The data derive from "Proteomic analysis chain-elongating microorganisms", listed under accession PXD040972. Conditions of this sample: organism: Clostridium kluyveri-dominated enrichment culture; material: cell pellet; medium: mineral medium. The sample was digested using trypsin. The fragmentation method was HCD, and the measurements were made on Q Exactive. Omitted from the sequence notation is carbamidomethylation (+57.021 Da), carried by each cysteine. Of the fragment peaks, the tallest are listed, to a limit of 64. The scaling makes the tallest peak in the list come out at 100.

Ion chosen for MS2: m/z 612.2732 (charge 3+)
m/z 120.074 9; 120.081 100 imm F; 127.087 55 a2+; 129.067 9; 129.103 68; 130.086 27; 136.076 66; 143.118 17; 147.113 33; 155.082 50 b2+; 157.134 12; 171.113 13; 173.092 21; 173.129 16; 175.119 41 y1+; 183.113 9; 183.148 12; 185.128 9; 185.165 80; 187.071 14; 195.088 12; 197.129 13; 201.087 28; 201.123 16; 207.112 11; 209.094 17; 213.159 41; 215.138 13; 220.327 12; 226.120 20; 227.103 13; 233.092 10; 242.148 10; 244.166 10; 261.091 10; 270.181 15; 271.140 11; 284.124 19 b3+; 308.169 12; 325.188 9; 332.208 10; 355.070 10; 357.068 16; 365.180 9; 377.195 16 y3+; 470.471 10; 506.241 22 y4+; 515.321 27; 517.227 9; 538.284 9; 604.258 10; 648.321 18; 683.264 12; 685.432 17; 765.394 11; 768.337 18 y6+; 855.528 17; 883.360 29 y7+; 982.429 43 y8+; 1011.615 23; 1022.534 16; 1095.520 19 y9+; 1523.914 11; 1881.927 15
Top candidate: GPEFDGHLVDFDEAMR
Confidence: 99%
Monoisotopic mass: 1833.7992 Da; Precursor neutral mass: 1833.798 Da; Specificity: one end was not made by the enzyme; Order not shown by the fragments: G1-P2, F4-H7, F11-D12, A14-M15